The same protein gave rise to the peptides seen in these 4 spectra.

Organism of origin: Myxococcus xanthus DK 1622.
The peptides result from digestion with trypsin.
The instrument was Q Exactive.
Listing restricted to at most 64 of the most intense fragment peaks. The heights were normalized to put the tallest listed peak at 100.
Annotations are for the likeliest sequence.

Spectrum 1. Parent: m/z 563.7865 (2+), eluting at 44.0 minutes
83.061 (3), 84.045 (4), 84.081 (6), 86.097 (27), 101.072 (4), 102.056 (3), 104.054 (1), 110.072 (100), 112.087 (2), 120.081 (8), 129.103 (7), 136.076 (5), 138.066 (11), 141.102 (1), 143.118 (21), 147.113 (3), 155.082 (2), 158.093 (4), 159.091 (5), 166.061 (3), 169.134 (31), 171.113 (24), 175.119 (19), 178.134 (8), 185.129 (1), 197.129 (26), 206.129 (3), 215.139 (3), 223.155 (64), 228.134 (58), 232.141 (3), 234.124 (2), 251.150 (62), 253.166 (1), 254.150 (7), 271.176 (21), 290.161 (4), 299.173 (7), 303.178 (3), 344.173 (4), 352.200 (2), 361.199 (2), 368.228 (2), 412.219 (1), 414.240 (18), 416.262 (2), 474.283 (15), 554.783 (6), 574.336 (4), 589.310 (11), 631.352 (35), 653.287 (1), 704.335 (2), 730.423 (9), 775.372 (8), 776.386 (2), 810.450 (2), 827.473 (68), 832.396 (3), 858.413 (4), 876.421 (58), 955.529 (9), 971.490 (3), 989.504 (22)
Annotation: y1 at 175.119, y2 at 361.199, y3 at 474.283, y4 at 589.310, y5 at 704.335, y6 at 775.372, y7 at 876.421, y8 at 989.504, b2 at 251.150, b3 at 352.200, b6 at 653.287, y1-NH3 at 158.093, y2-NH3 at 344.173, y7-H2O at 858.413, y8-H2O at 971.490, a2 at 223.155, parent-H2O(2+) at 554.783, internal-LT-H2O at 197.129, internal-LT at 215.139, imm. L/I at 86.097, imm. H at 110.072, imm. R-NH3 at 112.087, imm. W at 159.091
Call: HLTADDLWR
Match confidence: confident, 99%
Probable second peptide in the scan: GLGAPVGSALAGR, charge 2, m/z 563.32; its peaks: b2 at 171.113, b3 at 228.134, y2 at 232.141, b4 at 299.173, y3 at 303.178, y4 at 416.262, y7 at 631.352, y8 at 730.423, y9 at 827.473, y11 at 955.529

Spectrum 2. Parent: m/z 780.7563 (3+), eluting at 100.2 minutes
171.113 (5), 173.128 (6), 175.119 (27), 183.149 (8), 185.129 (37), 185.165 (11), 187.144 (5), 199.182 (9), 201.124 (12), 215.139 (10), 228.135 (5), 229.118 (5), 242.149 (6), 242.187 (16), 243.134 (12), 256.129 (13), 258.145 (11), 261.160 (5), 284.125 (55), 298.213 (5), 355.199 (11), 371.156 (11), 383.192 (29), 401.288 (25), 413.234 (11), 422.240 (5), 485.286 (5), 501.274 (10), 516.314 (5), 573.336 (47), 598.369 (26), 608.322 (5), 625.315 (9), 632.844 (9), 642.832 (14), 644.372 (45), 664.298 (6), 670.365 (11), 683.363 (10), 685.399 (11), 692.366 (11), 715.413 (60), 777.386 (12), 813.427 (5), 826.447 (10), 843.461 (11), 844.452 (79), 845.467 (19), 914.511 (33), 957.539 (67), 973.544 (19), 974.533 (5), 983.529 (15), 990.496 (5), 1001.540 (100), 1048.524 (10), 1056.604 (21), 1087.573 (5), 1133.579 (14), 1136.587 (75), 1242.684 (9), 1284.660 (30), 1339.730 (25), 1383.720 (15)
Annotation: y1 at 175.119, y3 at 401.288, y4 at 516.314, y5 at 573.336, y6 at 644.372, y7 at 715.413, y8 at 844.452, y9 at 957.539, y10 at 1056.604, y12 at 1242.684, y13 at 1339.730, y13(2+) at 670.365, b4 at 485.286, b5 at 598.369, b6 at 685.399, b8 at 843.461, b8(2+) at 422.240, b9 at 914.511, b10 at 1001.540, b10(2+) at 501.274, b13 at 1284.660, b13(2+) at 642.832, b14 at 1383.720, b14(2+) at 692.366, b16(2+) at 813.427, b8-NH3 at 826.447, b8-H2O(2+) at 413.234, b10-H2O at 983.529, b14-H2O(2+) at 683.363, a10 at 973.544, internal-LS-CO at 173.128, internal-LS at 201.124, internal-LE-CO at 215.139, internal-EV at 229.118, internal-QL at 242.149, internal-LE at 243.134, internal-ASP at 256.129, internal-LSG at 258.145, internal-PGE at 284.125, internal-SPGE at 371.156, internal-PGEV at 383.192
Call: RSQLLSGTASPGEVLEAAGDLLR
Match confidence: confident, 99%

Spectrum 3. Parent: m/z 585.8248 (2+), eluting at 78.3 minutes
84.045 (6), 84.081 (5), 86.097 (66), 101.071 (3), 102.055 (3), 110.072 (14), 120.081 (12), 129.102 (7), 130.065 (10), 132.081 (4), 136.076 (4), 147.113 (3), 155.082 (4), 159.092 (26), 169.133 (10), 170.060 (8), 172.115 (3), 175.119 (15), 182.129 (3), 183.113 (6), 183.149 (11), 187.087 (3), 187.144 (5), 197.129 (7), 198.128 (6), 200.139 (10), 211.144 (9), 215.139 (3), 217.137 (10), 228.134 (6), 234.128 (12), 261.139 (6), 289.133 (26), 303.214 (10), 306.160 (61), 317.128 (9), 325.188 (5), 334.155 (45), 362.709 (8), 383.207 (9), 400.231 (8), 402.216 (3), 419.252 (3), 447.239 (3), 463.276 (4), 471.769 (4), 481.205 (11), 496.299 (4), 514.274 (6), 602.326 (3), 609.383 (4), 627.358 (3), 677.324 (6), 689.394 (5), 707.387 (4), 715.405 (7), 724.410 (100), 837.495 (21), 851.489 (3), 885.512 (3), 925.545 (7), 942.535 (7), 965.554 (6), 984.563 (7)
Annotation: y1 at 175.119, y3 at 400.231, y4 at 514.274, y5 at 627.358, y6 at 724.410, y6(2+) at 362.709, y7 at 837.495, y7(2+) at 419.252, y8 at 984.563, b2 at 334.155, b3 at 447.239, y3-NH3 at 383.207, y6-NH3 at 707.387, a2 at 306.160, internal-IP-CO at 183.149, internal-LN-CO at 200.139, internal-IP at 211.144, internal-LN at 228.134, internal-PLN at 325.188, imm. Q-NH3 at 84.045, imm. L/I at 86.097, imm. Q at 101.071, imm. F at 120.081, imm. W at 159.092
Call: WFIPLNPQR
Match confidence: confident, 99%

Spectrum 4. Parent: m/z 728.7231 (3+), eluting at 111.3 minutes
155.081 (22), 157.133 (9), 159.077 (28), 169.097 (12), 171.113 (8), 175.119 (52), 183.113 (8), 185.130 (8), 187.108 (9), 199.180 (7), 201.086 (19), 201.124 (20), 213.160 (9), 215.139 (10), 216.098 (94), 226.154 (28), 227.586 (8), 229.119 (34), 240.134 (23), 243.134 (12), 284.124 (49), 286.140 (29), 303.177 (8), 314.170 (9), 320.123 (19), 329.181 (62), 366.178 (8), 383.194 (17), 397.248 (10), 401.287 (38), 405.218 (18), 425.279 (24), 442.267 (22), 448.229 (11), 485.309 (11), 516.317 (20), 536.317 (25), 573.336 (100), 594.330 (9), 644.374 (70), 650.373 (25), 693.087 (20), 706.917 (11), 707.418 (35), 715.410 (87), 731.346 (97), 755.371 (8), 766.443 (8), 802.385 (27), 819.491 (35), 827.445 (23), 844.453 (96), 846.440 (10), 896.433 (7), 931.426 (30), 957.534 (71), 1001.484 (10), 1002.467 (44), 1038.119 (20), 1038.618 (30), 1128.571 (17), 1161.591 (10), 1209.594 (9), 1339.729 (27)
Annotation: y1 at 175.119, y3 at 401.287, y4 at 516.317, y5 at 573.336, y6 at 644.374, y7 at 715.410, y8 at 844.453, y9 at 957.534, y13 at 1339.729, b2 at 216.098, b3 at 329.181, b4 at 442.267, internal-PG at 155.081, internal-LS-H2O at 183.113, internal-EA at 201.086, internal-LS at 201.124, internal-VL at 213.160, internal-LE-CO at 215.139, internal-EV at 229.119, internal-LE at 243.134, internal-PGE at 284.124, internal-GEV at 286.140, internal-LEA at 314.170, internal-PGEV at 383.194
Call: SQLLSGTASPGEVLEAAGDLLR
Match confidence: confident, 99%
Probable second peptide in the scan: SAEAAETLVEALAEAPADWSR, charge 3, m/z 729.69; its peaks: b2 at 159.077, y3 at 448.229, y6 at 731.346, y7 at 802.385, y8 at 931.426, b10 at 1001.484, y9 at 1002.467

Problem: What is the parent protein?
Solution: Zinc-finger domain-containing protein (MXAN_1511, Q1DC60).

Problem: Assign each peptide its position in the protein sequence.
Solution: RSQLLSGTASPGEVLEAAGDLLR (14-36), SQLLSGTASPGEVLEAAGDLLR (15-36), WFIPLNPQR (154-162), HLTADDLWR (227-235).

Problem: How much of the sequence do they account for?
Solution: Coverage: 41 of 395 residues, 10%.